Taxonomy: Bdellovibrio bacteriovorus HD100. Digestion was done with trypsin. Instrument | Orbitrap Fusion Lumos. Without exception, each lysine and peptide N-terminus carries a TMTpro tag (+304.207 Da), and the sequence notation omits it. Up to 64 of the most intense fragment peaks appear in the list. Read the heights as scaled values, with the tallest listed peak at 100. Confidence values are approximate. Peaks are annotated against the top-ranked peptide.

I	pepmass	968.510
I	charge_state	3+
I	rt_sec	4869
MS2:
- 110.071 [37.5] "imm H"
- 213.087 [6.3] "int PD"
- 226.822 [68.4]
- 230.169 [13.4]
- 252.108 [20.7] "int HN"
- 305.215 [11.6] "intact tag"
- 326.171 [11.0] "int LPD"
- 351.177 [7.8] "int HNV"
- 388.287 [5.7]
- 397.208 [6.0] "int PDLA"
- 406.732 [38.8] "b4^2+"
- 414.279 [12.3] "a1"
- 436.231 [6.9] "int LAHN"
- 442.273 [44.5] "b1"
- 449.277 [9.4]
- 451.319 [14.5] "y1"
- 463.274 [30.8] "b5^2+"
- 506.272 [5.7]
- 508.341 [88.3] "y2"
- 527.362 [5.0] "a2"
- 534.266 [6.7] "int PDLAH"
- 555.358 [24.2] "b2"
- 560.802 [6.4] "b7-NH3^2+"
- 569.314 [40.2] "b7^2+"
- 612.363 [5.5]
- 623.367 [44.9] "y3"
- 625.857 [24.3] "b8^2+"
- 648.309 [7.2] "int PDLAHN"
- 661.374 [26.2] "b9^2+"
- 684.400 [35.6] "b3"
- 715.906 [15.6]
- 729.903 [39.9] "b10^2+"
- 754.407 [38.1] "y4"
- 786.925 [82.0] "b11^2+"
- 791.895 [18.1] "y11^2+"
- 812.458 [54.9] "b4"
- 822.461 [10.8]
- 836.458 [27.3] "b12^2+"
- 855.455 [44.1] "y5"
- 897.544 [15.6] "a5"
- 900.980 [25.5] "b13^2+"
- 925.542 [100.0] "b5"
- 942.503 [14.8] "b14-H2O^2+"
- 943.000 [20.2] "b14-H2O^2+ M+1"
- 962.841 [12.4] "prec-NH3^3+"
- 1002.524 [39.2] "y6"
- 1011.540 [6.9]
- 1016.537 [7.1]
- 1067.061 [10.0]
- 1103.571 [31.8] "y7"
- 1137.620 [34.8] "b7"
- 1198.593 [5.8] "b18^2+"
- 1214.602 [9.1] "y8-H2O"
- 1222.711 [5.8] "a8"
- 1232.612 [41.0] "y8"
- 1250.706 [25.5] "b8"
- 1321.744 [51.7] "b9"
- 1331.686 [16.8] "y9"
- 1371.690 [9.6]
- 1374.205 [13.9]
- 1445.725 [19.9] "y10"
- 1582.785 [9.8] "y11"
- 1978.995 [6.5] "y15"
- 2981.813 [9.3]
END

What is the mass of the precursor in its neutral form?
(m/z − 1.00728) × 3 = 2902.508 Da.

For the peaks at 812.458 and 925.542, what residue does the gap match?
The gap equals 113.084 and corresponds to leucine or isoleucine (L/I), which has a residue mass of 113.084.

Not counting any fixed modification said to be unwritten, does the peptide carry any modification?
Modifications to report: none.

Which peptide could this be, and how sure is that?
HLEQLPDLAHNVETFTMDGK [99%]

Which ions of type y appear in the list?
y1, y2, y3, y4, y5, y6, y7, y8, y9, y10, y11 and y15.

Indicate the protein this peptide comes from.
Uncharacterized protein (Bd1072, Q6MP00), residues 34 to 53.